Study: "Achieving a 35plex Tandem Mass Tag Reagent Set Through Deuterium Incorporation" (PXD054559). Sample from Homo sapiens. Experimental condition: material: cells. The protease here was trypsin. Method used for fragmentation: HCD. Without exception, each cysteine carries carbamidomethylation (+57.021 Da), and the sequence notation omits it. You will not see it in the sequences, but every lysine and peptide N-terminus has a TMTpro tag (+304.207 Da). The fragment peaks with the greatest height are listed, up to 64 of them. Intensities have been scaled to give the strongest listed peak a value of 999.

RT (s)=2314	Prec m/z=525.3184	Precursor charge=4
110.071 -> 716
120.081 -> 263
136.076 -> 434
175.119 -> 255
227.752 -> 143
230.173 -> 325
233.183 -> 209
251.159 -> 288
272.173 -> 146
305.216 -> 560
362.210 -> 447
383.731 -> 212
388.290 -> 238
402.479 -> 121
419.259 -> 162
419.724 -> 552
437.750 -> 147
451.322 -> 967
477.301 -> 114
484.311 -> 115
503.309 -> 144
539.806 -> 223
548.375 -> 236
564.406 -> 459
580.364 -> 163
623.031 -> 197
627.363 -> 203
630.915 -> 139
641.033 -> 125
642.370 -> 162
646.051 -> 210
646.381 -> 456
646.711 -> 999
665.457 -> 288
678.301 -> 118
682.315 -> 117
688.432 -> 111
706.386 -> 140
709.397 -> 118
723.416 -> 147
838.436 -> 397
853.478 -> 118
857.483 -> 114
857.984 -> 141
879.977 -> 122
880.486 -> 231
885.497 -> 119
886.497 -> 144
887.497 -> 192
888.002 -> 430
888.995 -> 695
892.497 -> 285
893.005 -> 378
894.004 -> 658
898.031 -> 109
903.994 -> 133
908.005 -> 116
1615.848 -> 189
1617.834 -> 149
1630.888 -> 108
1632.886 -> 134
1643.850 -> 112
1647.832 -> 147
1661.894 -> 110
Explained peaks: {"Imm-F": 120.081, "Imm-Y": 136.076, "whole tag": 305.216, "b3++": 362.210, "b4++": 419.724, "y1": 451.322, "y2": 564.406, "b5-NH3++": 627.363, "y5++": 630.915, "y3": 665.457, "y6++": 688.432, "b3-NH3": 706.386, "b3": 723.416, "b4": 838.436}
First choice: RFDDKYTLK - firm
Molecular formula: C78[13C]21H159N17[15N]6O25 | Calculated mass: 2097.2404 Da | Error: +1.9 ppm | Bonds covered: 5 of 8 | Measured neutral mass: 2097.244 Da | Order not fixed by the main ion series: R1-D3, K5-Y6